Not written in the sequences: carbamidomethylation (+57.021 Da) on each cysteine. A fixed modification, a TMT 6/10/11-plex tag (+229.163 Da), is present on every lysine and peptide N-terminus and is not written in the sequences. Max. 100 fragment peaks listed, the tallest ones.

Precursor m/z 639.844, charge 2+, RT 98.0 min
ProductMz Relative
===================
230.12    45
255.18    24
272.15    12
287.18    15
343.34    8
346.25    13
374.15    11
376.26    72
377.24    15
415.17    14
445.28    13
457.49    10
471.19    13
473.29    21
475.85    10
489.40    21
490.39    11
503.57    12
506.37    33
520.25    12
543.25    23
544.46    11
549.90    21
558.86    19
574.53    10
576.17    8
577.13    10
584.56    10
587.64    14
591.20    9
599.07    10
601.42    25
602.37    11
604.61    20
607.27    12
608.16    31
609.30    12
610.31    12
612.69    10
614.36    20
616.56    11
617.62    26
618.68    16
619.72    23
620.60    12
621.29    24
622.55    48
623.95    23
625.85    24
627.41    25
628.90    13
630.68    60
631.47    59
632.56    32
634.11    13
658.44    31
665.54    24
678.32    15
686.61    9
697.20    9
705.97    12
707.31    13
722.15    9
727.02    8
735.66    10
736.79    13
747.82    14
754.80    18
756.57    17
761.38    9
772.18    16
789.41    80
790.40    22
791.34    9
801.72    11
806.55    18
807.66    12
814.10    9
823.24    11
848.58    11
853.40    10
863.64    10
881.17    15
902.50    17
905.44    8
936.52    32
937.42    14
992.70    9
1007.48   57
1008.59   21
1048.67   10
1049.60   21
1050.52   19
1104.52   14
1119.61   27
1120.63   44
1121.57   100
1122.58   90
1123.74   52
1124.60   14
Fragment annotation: 789.41 = b6, 630.68 = parent-H2O^2, 1007.48 = b8, 936.52 = b7, 658.44 = b5, 601.42 = b4, 255.18 = y2-NH3, 621.29 = y5, 790.40 = b6+i, 1008.59 = b8+i, 473.29 = b3, 806.55 = y7, 678.32 = y6, 287.18 = b1, 937.42 = b7+i, 1104.52 = b9, 346.25 = a2, 445.28 = a3, 807.66 = y7+i, 272.15 = y2, 374.15 = b2, 602.37 = b4+i, 905.44 = y8, 343.34 = y3
Suggested sequence: GSVQGMFAPR, probability 99%
Modifications: only the fixed ones
Calculated mass: 1277.6753 Da
Cleavages seen: 9 of 9
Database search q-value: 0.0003
Organism: Homo sapiens

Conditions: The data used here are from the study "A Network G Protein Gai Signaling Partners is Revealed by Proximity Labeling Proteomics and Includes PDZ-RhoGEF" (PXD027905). Sample species: Homo sapiens. Proteolysis: trypsin. Instrument used: Orbitrap Fusion. Fragmentation used: CID. Fragments were measured at unit resolution, so match them within 0.5 m/z.